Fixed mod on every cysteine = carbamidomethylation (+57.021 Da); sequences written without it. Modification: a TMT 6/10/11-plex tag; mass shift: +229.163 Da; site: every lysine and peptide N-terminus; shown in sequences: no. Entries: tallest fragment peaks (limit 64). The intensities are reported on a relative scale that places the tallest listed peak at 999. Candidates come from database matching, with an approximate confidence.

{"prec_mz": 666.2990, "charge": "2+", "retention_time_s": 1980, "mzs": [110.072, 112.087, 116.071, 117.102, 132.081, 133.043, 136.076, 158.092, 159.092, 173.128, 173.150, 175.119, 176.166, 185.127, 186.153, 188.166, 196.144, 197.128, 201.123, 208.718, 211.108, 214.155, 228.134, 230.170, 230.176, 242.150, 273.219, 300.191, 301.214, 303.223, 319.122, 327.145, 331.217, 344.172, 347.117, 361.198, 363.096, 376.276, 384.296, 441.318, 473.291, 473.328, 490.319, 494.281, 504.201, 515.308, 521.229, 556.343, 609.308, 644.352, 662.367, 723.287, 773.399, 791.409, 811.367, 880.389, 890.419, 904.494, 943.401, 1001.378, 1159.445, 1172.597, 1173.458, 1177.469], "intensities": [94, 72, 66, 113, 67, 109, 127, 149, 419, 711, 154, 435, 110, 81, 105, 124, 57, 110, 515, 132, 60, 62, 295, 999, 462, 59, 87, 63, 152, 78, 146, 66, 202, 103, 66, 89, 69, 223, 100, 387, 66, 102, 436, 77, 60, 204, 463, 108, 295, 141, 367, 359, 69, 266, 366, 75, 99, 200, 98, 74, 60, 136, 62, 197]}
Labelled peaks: y1 +R at 175.119 | y2 +W at 361.198 | y3 +C at 521.229 | y5 +SD at 723.287 | y7 +YD at 1001.378 | b1 +T at 331.217 | b2 +Y at 494.281 | b3 +D at 609.308 | b5 +SD at 811.367 | y1-NH3 at 158.092 | y2-NH3 at 344.172 | y3-NH3 at 504.201 | a1 at 303.223 | SDC internal at 363.096 | R-NH3 immonium at 112.087 | C(cam) immonium at 133.043 | Y immonium at 136.076 | W immonium at 159.092 | tag ion at 230.170
Ranked matches: {"TYDSDCWR": "confident, 99%"}
PTMs: only the fixed ones
Molecular formula: C54[13C]4H83N14[15N]O19S
Explained intensity: 38%
Cleavages seen: 6 of 7
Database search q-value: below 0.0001

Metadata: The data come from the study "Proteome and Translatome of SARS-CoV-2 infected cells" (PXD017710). Taxon: Homo sapiens. Conditions of this sample: run type: fraction series; material: cells; fraction: 2. Proteins were digested with trypsin. Spectra were recorded on Q Exactive HF using HCD fragmentation.